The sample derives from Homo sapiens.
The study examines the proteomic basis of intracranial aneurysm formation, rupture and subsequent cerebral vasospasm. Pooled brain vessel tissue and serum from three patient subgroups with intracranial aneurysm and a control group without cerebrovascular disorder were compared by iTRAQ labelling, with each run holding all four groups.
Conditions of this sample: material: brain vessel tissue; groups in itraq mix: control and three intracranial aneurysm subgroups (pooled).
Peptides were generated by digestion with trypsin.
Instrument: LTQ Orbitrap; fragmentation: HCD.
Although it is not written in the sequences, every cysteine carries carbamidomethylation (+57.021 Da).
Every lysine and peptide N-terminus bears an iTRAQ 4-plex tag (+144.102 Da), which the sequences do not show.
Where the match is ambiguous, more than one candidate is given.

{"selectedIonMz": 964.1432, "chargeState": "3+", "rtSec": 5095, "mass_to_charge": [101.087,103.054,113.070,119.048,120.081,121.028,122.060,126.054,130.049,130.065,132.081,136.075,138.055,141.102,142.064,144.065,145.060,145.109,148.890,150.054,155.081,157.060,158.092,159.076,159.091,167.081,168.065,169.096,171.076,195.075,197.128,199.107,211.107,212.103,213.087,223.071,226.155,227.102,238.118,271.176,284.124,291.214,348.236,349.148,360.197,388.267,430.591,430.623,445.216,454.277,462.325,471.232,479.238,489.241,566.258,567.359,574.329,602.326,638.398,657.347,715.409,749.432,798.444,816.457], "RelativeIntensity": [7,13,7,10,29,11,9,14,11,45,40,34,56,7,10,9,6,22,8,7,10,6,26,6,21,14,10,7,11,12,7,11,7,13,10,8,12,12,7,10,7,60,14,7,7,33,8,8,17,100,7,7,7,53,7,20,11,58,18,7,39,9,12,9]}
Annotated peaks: 136.075 Imm-Y, 145.060 internal-GS, 145.109 intact tag, 159.076 internal-TG, 159.091 Imm-W, 199.107 internal-PE-CO, 227.102 internal-PE, 284.124 internal-PEG, 291.214 y1, 360.197 b2, 454.277 y2, 471.232 b3-H2O, 489.241 b3, 567.359 y3, 574.329 a4, 602.326 b4, 638.398 y4, 657.347 y10^2, 715.409 b5, 749.432 y5-NH3, 798.444 b6-H2O, 816.457 b6
Candidate sequences:
  NTEILTGSWSDQTYPEGTQAIYK (fairly confident)
Modifications: only the fixed ones
Chemical formula: C123[13C]6H196N30[15N]2O43
Calculated mass: 2889.4276 Da
Error: -6.9 ppm
Share of listed intensity explained: 48%
Backbone bonds with an ion: 10 of 22
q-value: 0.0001
Species: Homo sapiens